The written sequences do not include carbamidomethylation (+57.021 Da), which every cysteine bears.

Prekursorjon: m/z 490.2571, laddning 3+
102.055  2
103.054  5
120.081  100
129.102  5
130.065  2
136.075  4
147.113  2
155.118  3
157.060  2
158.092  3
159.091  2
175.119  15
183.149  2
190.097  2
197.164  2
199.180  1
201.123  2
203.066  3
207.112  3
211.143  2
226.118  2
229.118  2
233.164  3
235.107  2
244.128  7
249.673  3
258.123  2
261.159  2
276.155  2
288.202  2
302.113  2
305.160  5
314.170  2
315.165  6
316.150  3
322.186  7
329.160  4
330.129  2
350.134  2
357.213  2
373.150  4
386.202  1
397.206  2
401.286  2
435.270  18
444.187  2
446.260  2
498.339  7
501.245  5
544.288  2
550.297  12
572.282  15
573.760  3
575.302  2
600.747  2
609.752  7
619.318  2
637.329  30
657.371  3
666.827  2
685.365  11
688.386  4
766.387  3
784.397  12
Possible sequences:
#1 KDWAALFSDLFR (confidence 99%)
Modifications: none; Molecular formula: C70H101N17O18; Calculated monoisotopic mass: 1467.7510 Da; Precursor error: -1.1 ppm; Intensity explained: 77%; Organism: Coprothermobacter proteolyticus
Explained peaks:
102.055  2 n/a
103.054  5 n/a
120.081  100 Imm-F
129.102  5 n/a
130.065  2 n/a
136.075  4 n/a
147.113  2 n/a
155.118  3 n/a
157.060  2 n/a
158.092  3 y_1-NH3
159.091  2 Imm-W
175.119  15 y_1
183.149  2 n/a
190.097  2 n/a
197.164  2 n/a
199.180  1 n/a
201.123  2 internal DL-CO
203.066  3 internal SD
207.112  3 internal FS-CO
211.143  2 n/a
226.118  2 b_2-H2O
229.118  2 internal DL
233.164  3 internal LF-CO
235.107  2 internal FS
244.128  7 b_2
249.673  3 n/a
258.123  2 internal WA
261.159  2 internal LF
276.155  2 n/a
288.202  2 n/a
302.113  2 internal DW
305.160  5 y_2-NH3
314.170  2 n/a
315.165  6 n/a
316.150  3 internal SDL
322.186  7 y_2
329.160  4 internal WAA
330.129  2 n/a
350.134  2 internal FSD
357.213  2 n/a
373.150  4 internal DWA
386.202  1 n/a
397.206  2 n/a
401.286  2 n/a
435.270  18 y_3
444.187  2 internal DWAA
446.260  2 n/a
498.339  7 n/a
501.245  5 b_4
544.288  2 a_5
550.297  12 y_4
572.282  15 b_5
573.760  3 n/a
575.302  2 n/a
600.747  2 n/a
609.752  7 n/a
619.318  2 y_5-H2O
637.329  30 y_5
657.371  3 a_6
666.827  2 n/a
685.365  11 b_6
688.386  4 n/a
766.387  3 y_6-H2O
784.397  12 y_6

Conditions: The sample: organism: SEM1b microbial consortium (Ruminiclostridium thermocellum, Coprothermobacter proteolyticus, Methanothermobacter thermautotrophicus and others); material: cells from culture; medium: spruce cellulose medium; time: 18 h. Proteolytic enzyme: trypsin. Instrument: Q Exactive (fragmentation by HCD).